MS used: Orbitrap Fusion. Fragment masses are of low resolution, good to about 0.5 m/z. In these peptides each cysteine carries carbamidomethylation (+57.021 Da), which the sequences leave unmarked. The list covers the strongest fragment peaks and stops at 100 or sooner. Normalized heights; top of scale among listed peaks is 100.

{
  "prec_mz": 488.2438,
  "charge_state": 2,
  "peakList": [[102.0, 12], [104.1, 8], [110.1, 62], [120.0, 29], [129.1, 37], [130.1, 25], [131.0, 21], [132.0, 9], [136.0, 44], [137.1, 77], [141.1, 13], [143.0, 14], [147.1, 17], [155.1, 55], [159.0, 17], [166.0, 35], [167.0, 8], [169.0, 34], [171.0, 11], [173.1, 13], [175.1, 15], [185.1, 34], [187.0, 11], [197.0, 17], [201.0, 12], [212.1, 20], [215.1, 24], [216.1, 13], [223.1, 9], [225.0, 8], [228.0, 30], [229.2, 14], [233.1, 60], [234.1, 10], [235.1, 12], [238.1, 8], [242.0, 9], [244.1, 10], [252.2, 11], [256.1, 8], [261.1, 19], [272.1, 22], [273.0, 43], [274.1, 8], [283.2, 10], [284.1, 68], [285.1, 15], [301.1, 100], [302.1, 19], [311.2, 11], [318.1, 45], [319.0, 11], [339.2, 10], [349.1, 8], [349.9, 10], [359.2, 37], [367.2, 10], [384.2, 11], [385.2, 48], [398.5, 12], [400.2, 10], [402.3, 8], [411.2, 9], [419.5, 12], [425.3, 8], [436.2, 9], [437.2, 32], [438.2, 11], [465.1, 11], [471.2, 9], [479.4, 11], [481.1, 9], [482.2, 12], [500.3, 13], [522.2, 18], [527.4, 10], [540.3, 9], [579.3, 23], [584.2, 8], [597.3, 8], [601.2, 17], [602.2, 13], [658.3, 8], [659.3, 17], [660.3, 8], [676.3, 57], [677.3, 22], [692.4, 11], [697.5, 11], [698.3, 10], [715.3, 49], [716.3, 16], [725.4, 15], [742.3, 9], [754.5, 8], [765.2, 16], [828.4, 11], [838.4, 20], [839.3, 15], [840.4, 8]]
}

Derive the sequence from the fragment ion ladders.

The neutral mass of the precursor (m/z 488.2438, 2+) is 974.473 Da.

y ladder, starting at 19.018 for water plus a proton, read from the C-terminus:
y 185.1: +166.1 = a stretch that the mass alone does not identify
y 272.1: +87.0 = S
y 385.2: +113.1 = L/I
y 500.3: +115.1 = D
y 601.2: +100.9 = T
y 715.3: +114.1 = N
y 828.4: +113.1 = L/I
Step from the last y ion to MH+: 147.1 = a gap consistent with F, or M(+15.99)

Result: (147.1 Da)LNTDLS(166.1 Da), incomplete where a mass is shown. L stands for leucine or isoleucine, which have the same mass.

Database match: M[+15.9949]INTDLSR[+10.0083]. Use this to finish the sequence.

M[+15.9949] accounts for the 147.1 gap (calc. 147.035).
R[+10.0083] accounts for the 166.1 gap (calc. 166.109).
Its calculated mass is 974.473 Da, and the precursor gives 974.473.

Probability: 99%
Fragment matches:
  185.1 y1
  272.1 y2
  385.2 y3
  500.3 y4
  601.2 y5
  301.1 y5^2
  715.3 y6
  828.4 y7
  261.1 b2
  120.0 a1
  233.1 a2
  479.4 precursor-18^2
  716.3 y6+i